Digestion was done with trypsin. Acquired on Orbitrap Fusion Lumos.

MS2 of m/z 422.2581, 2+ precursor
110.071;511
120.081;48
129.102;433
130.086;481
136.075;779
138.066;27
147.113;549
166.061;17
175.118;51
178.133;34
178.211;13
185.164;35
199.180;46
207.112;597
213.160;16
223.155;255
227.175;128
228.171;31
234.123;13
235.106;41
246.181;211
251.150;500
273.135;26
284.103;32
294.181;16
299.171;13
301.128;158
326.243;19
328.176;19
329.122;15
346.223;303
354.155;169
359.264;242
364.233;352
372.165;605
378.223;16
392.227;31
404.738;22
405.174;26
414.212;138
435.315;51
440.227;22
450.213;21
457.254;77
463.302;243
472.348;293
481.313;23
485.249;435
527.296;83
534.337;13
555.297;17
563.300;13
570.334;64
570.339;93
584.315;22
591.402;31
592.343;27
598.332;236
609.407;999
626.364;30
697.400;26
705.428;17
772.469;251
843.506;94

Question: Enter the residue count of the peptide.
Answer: A total of 7 residues.

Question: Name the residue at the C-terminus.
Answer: Residue: lysine (K).

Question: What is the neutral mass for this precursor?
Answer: 842.502 Da, i.e. (m/z − 1.00728) × 2.

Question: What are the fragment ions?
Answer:
147.11: y1 +K
246.18: y2 +V
359.26: y3 +L
472.35: y4 +L
609.41: y5 +H
772.47: y6 +Y
235.11: b2 +AY
372.17: b3 +H
485.25: b4 +L
598.33: b5 +L
697.40: b6 +V
129.10: y1-H2O
130.09: y1-NH3
228.17: y2-H2O
378.22: y6-NH3(2+)
354.16: b3-H2O
234.12: b4-H2O(2+)
207.11: a2
457.25: a4
570.34: a5
843.51: prec
185.16: internal LV-CO
199.18: internal LL-CO
213.16: internal LV
223.16: internal HL-CO
227.18: internal LL
251.15: internal HL
273.14: internal YH-CO
301.13: internal YH
326.24: internal LLV
364.23: internal HLL
414.21: internal YHL
463.30: internal HLLV
527.30: internal YHLL
110.07: immonium H
136.08: immonium Y

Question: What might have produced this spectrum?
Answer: AYHLLVK
Reliability: 99%
Could also be: none

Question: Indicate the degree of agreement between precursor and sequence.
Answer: Calculated m/z 422.2580 implies an error of +0.3 ppm.

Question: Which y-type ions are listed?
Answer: y1, y2, y3, y4, y5 and y6.

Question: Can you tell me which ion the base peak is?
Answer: m/z 609.407 is labelled y5, which refers to the last 5 residues (HLLVK), charge 1+.